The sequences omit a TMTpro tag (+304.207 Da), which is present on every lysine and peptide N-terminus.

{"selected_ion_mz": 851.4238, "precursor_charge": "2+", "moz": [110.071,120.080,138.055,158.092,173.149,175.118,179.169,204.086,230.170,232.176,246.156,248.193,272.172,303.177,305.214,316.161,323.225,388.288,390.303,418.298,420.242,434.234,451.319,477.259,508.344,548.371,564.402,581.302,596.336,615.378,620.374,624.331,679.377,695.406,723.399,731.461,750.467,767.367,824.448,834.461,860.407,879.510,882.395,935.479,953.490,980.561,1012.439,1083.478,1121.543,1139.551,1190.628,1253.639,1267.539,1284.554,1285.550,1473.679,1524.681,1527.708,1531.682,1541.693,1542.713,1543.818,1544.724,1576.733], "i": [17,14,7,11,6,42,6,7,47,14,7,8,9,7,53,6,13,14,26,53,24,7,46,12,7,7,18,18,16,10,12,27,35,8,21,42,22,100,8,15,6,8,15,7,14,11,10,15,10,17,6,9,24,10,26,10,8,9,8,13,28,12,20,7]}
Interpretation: LW[Oxidation]AEDGEFTSAR (90%)
PTMs: oxidation on W2 | Theoretical neutral mass: 1700.8331 Da | Mass error: -0.0 ppm | Explained intensity: 35% | Bonds covered: 8 of 11 | Protein: PALM2-AKAP2 fusion protein (Pakap, O54931) | Location: 647-658 | Species: Mus musculus | Neutral mass: 1700.833 Da | Order not shown by the fragments: A3-E4, G6-E7, T9-S10
Fragment annotation: 120.080 immonium F | 158.092 y1-NH3 | 175.118 y1 | 246.156 y2 | 305.214 cleaved tag | 316.161 y3-NH3 | 390.303 a1 | 418.298 b1 | 434.234 y4 | 581.302 y5 | 620.374 b2 | 767.367 y7 | 882.395 y8 | 935.479 b5 | 1121.543 b7 | 1284.554 y11

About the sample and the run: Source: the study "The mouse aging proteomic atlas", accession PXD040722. Sampled organism(s): Mus musculus. Conditions of this sample: strain: C57BL/6J; genotype: wild type; mixed in run: ages 6, 15, 24 and 30 months. Proteolytic enzyme: trypsin. Acquisition instrument: Orbitrap Fusion Lumos.